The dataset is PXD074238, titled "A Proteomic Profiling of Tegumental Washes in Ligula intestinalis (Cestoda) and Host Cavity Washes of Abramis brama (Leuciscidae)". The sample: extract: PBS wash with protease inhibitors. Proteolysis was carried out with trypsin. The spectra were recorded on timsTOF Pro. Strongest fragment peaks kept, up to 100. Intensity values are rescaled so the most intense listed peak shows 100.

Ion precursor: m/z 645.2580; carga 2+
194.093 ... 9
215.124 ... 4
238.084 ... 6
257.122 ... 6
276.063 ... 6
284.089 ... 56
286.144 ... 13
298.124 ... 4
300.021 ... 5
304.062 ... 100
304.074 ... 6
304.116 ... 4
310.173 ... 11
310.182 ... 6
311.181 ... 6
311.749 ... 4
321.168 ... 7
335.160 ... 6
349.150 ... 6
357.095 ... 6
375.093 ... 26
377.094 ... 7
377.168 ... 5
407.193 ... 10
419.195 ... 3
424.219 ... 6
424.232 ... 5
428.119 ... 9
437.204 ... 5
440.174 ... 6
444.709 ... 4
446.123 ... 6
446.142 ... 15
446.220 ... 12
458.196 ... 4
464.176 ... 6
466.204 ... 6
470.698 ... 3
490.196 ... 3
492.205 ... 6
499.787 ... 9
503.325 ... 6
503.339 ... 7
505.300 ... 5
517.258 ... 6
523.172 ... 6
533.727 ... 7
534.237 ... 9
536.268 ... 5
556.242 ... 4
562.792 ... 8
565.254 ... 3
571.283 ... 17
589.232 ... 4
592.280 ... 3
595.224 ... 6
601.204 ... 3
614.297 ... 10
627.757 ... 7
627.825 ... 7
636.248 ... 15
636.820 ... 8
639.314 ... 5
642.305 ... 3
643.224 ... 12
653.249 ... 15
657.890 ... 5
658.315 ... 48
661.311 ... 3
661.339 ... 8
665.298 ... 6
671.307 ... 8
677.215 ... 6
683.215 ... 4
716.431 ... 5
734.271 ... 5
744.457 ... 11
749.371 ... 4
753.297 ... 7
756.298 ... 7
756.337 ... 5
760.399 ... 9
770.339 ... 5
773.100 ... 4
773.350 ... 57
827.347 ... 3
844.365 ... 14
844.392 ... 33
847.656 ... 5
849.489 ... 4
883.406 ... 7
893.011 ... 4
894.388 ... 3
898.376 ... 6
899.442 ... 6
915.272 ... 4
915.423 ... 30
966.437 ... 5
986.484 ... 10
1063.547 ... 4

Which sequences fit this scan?
(+27.99)-DC(+57.02)AAADSFNYK (confidence 90%)

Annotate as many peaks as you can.
m/z 276.063: a2+
m/z 304.062: b2+
m/z 310.173: y2+
m/z 349.150: internal SFN
m/z 375.093: b3+
m/z 407.193: y3-NH3+
m/z 424.219: y3+
m/z 428.119: b4-H2O+
m/z 446.142: b4+
m/z 464.176: internal DSFN
m/z 571.283: y4+
m/z 636.248: prec-H2O++
m/z 658.315: y5+
m/z 773.350: y6+
m/z 827.347: y7-NH3+
m/z 844.392: y7+
m/z 915.423: y8+

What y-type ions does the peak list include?
y2, y3, y4, y5, y6, y7 and y8.

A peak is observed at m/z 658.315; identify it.
The peak at m/z 658.315 is the ion y5+, which here means the last 5 residues (SFNYK), charge 1+.

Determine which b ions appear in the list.
b2, b3 and b4.